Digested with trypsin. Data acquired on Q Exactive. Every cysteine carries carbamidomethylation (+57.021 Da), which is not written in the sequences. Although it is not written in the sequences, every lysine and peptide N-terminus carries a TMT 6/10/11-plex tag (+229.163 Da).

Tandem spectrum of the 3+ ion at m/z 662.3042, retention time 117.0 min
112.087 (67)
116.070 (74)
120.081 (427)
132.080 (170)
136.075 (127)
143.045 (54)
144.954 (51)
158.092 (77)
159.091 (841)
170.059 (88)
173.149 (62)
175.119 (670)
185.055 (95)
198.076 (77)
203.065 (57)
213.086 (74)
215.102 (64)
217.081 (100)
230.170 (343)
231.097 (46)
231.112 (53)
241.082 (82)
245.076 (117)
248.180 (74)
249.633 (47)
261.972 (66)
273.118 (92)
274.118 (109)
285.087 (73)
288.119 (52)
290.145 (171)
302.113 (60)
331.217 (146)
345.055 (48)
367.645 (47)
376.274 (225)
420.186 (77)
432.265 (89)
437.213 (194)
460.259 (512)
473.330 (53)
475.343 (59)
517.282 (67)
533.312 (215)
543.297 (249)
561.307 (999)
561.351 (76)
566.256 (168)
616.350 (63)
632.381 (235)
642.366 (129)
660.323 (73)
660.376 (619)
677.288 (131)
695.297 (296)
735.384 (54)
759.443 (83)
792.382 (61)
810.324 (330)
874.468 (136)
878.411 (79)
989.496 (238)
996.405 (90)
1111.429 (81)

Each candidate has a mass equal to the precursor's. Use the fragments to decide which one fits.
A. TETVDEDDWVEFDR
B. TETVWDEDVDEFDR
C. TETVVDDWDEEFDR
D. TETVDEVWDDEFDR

Choose C, TETVVDDWDEEFDR.

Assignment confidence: 0.99
Ion assignments:
- 112.087: imm(R-NH3)
- 120.081: imm(F)
- 158.092: y1-NH3
- 159.091: imm(W)
- 175.119: y1
- 213.086: internal ET-H2O
- 215.102: internal VD
- 217.081: internal DE-CO
- 230.170: tag ion
- 231.097: internal ET
- 245.076: internal DE
- 273.118: y2-NH3
- 274.118: internal DW-CO
- 290.145: y2
- 302.113: internal DW
- 331.217: b1
- 420.186: y3-NH3
- 432.265: a2
- 437.213: y3
- 460.259: b2
- 533.312: a3
- 543.297: b3-H2O
- 561.307: b3
- 566.256: y4
- 632.381: a4
- 642.366: b4-H2O
- 660.376: b4
- 677.288: y5-H2O
- 695.297: y5
- 759.443: b5
- 810.324: y6
- 874.468: b6
- 989.496: b7
- 996.405: y7
- 1111.429: y8